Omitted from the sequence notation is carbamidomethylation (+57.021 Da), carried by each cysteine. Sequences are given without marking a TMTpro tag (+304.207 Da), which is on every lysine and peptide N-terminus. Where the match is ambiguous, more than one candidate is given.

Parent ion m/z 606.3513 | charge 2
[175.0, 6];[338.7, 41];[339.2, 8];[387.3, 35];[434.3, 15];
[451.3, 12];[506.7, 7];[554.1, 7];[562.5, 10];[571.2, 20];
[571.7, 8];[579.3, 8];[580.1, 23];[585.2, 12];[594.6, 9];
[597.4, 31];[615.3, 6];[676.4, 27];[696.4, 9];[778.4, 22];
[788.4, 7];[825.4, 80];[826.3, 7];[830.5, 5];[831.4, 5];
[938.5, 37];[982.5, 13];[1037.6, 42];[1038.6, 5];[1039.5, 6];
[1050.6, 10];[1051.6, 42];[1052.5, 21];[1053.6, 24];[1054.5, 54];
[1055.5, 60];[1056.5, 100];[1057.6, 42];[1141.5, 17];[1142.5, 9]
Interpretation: EYVEIVR
Match confidence: firm, 99%
Alternative assignments: none found
Formula: C49[13C]7H91N11[15N]2O16
Share of listed intensity explained: 30%
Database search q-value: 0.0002
Precursor neutral mass: 1210.688 Da
Annotation: 175.0 -> y1, 387.3 -> y3, 434.3 -> b1, 579.3 -> b2-H2O, 615.3 -> y5, 696.4 -> b3, 778.4 -> y6, 825.4 -> b4, 826.3 -> b4 13C, 938.5 -> b5, 1037.6 -> b6, 1038.6 -> b6 13C

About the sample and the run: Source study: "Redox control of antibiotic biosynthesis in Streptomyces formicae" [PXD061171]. Sample organism: Streptomyces formicae. Experimental condition: material: whole-cell biomass; medium: SFM agar; time: 5 days growth. Protease used: trypsin. Instrument: Orbitrap Eclipse, CID. The fragment scans are low resolution (about ±0.5 m/z).